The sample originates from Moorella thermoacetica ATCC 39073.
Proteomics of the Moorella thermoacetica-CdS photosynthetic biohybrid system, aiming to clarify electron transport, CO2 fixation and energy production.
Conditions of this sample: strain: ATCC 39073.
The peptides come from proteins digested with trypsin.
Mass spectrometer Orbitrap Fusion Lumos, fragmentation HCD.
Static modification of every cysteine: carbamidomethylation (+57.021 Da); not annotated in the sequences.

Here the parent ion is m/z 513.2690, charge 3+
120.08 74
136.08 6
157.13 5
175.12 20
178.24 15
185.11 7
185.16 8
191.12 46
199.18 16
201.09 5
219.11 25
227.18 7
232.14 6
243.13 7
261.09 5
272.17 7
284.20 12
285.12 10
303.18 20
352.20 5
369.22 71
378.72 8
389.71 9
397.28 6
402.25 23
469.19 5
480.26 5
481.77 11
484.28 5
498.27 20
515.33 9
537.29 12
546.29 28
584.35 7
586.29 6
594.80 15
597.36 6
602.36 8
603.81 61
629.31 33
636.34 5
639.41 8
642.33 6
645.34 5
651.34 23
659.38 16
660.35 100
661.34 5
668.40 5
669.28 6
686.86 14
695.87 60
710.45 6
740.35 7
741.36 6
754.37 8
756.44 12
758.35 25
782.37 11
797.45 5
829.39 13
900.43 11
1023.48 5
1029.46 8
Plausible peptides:
  FAIDEALPGSLVAGR with a sodium ion in place of a proton (+21.982 Da); the site is not settled	probable
From protein: Copper amine oxidase-like protein (Moth_2343, Q2RG10); Location: 344-358; Precursor neutral mass: 1536.785 Da
Fragment matches: Imm-F = 120.08, y(1) = 175.12, a(2) = 191.12, b(2) = 219.11, y(2) = 232.14, int(LVA) = 284.20, y(3) = 303.18, y(8)^2+ = 378.72, y(4) = 402.25, y(5) = 515.33, y(11)-H2O^2+ = 537.29, y(11)^2+ = 546.29, y(6)-H2O = 584.35, y(12)-H2O^2+ = 594.80, y(6) = 602.36, y(12)^2+ = 603.81, y(13)-H2O^2+ = 651.34, y(7) = 659.38, y(13)^2+ = 660.35, b(6) = 669.28, y(14)-H2O^2+ = 686.86, y(14)^2+ = 695.87, a(7) = 754.37, y(8) = 756.44, b(7) = 782.37, b(10) = 1023.48